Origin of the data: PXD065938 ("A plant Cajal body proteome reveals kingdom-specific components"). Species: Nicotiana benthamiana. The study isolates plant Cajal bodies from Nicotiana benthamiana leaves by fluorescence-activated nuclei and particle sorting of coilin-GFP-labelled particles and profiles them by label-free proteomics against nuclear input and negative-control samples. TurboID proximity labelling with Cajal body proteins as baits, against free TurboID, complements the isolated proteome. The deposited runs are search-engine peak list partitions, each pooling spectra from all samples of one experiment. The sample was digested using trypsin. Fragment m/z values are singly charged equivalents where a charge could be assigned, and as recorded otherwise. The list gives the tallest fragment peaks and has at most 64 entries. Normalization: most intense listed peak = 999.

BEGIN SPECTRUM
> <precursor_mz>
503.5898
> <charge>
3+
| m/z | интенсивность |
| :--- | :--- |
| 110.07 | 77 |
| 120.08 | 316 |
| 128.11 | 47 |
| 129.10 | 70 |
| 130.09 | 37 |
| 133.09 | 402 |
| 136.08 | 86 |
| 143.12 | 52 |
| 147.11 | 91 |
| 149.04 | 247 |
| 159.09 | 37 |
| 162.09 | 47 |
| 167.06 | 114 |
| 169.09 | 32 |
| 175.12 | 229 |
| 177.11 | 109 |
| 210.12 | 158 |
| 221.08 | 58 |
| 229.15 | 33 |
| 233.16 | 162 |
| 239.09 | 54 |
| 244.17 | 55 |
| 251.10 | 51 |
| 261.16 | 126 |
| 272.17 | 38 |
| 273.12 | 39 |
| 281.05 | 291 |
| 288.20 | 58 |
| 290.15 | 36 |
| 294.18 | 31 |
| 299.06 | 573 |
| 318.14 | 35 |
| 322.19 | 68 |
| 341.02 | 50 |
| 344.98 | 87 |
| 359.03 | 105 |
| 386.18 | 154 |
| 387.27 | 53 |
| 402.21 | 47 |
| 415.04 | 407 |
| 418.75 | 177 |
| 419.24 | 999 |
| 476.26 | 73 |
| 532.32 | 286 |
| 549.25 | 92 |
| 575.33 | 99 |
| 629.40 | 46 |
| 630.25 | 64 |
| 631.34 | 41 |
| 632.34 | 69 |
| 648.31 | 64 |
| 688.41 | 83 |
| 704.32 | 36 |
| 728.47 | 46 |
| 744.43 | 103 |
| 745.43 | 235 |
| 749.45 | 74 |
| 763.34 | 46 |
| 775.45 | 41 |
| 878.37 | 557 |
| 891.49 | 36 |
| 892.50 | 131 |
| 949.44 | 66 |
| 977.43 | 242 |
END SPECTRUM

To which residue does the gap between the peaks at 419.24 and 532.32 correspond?
The observed gap, 113.08, agrees with the residue mass of leucine or isoleucine (L/I), 113.08.

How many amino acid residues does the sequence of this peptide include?
The peptide is 12 residues long.

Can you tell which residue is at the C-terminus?
It is arginine (R).

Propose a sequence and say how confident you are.
TFHYVDDVLPFR, very high, 99%

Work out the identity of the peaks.
110.07: immonium H
120.08: immonium F
136.08: immonium Y
175.12: y1
210.12: y3^2
322.19: y2
386.18: b3
402.21: y3-NH3
419.24: y3
532.32: y4
549.25: b4
648.31: b5
763.34: b6
878.37: b7
949.44: a8
977.43: b8

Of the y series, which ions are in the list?
y1, y2, y3 and y4.

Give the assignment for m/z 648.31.
m/z 648.31 is identified as b5, representing the first 5 residues (TFHYV), charge 1+.

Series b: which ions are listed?
b3, b4, b5, b6, b7 and b8.

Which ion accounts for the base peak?
That peak, m/z 419.24, is y3: the last 3 residues (PFR), charge 1+.